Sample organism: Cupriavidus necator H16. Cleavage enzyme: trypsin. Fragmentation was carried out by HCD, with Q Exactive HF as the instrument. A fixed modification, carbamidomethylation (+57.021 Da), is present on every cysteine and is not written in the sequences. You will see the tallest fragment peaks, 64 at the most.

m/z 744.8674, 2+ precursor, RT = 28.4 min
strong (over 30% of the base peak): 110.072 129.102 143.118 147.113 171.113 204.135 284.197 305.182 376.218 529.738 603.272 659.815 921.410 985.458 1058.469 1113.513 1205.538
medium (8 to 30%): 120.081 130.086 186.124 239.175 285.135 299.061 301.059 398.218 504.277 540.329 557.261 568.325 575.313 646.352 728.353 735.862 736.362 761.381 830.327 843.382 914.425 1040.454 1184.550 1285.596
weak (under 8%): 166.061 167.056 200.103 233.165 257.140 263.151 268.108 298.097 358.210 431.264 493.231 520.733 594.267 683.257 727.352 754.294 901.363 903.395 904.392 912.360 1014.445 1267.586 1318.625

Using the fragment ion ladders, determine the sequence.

In neutral form, the 2+ precursor at m/z 744.8674 has a mass of 1487.720 Da.

y series | from C-terminus | start H2O + H+ (19.018):
y1 147.113: +128.095 = K
y2 204.135: +57.022 = G
y3 305.182: +101.047 = T
y4 376.218: +71.036 = A
y5 504.277: +128.059 = Q
y6 575.313: +71.036 = A
y7 646.352: +71.039 = A
y8 761.381: +115.029 = D
y9 921.410: +160.029 = C(+57.02)
y10 1058.469: +137.059 = H
y11 1205.538: +147.069 = F
y12 1318.625: +113.087 = L/I
Step from the final y ion to the whole peptide (MH+): 170.10 = a gap that fits A + V, or G + L/I (order open)

b series read N-terminus first; origin at a proton (1.007):
b2 171.113: +170.106 = a gap that fits A + V, or G + L/I (order open)
b3 284.197: +113.084 = L/I
b4 431.264: +147.067 = F
b5 568.325: +137.061 = H
b6 728.353: +160.028 = C(+57.02)
b7 843.382: +115.029 = D
b8 914.425: +71.043 = A
b9 985.458: +71.033 = A
b10 1113.513: +128.055 = Q
b11 1184.550: +71.037 = A
b12 1285.596: +101.046 = T
What remains between the final b ion and the whole peptide (MH+, less water)? 185.12 = a gap that fits G + K (order open)

Result: <gap 170.106>LFHCDAAQATGK, incomplete where a mass is shown. Leu and Ile weigh the same, so both are written L.

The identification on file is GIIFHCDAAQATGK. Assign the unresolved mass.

Gap 170.106 -> GI (170.106)
The whole peptide comes to 1487.719 Da, against 1487.720 measured.

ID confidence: high
Identified fragments:
mz,ion
110.072,immonium H
120.081,immonium F
129.102,y1-18
130.086,y1-17
143.118,a2
147.113,y1
171.113,b2
186.124,y2-18
200.103,internal AQ
204.135,y2
257.140,internal FH-28
284.197,b3
285.135,internal FH
298.097,internal HC
305.182,y3
358.210,y4-18
376.218,y4
398.218,internal IFH
431.264,b4
493.231,b9^2
504.277,y5
520.733,y10-18^2
529.738,y10^2
540.329,a5
557.261,b10^2
568.325,b5
575.313,y6
594.267,y11-18^2
603.272,y11^2
646.352,y7
659.815,y12^2
728.353,b6
735.862,prec-18^2
736.362,prec-18^2 iso1
761.381,y8
843.382,b7
903.395,y9-18
904.392,y9-17
914.425,b8
921.410,y9
985.458,b9
1040.454,y10-18
1058.469,y10
1113.513,b10
1184.550,b11
1205.538,y11
1267.586,b12-18
1285.596,b12
1318.625,y12